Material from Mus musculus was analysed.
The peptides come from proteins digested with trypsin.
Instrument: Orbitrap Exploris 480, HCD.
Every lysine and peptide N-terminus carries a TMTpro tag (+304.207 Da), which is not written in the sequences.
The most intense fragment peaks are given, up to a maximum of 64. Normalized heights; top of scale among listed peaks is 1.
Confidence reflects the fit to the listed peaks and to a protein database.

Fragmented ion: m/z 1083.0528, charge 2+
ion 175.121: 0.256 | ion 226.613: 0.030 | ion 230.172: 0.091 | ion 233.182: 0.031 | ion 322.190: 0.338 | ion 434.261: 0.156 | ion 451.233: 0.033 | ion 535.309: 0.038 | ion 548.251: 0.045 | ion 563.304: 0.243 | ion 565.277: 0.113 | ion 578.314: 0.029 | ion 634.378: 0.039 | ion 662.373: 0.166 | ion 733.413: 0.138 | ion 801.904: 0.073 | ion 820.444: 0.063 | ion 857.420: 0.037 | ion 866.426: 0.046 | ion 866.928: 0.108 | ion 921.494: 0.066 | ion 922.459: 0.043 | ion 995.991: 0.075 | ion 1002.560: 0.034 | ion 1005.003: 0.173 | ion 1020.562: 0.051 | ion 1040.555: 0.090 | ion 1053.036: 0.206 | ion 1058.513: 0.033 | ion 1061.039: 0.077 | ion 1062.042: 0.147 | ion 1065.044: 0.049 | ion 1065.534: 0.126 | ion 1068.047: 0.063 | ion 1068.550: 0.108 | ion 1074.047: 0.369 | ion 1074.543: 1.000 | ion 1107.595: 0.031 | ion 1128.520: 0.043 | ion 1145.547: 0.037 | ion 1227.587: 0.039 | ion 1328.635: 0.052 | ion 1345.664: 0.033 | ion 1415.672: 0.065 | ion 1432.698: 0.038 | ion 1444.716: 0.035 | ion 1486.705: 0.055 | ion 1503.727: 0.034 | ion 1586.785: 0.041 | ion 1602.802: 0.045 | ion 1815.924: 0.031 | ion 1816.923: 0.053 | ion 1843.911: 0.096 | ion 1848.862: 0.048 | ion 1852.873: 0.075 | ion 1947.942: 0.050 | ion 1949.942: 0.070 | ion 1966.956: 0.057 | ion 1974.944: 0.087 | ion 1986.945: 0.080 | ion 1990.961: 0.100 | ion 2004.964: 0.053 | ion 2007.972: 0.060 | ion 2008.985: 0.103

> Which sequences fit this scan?
EEVASTVSSSYRNEFR [99%]

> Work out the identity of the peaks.
* 1074.543 = prec-NH3 2+
* 1074.047 = prec-H2O 2+
* 322.190 = y2
* 175.121 = y1
* 563.304 = b2
* 662.373 = b3
* 434.261 = b1
* 733.413 = b4
* 565.277 = y4
* 1843.911 = b14
* 995.991 = b15 2+
* 801.904 = y14 2+
* 921.494 = b6
* 1415.672 = y12-NH3
* 820.444 = b5
* 1486.705 = y13-NH3
* 1816.923 = a14 isotope
* 1328.635 = y11-NH3
* 1020.562 = b7
* 866.426 = y15 2+
* 1602.802 = y14
* 548.251 = y4-NH3
* 922.459 = b14 2+
* 1128.520 = y9-NH3
* 634.378 = a3
* 1227.587 = y10-NH3
* 535.309 = a2
* 1432.698 = y12
* 1145.547 = y9
* 857.420 = y15-H2O 2+
* 1444.716 = b11
* 1503.727 = y13
* 1002.560 = b7-H2O
* 451.233 = y3
* 1058.513 = y8
* 1345.664 = y11
* 1107.595 = b8
* 1815.924 = a14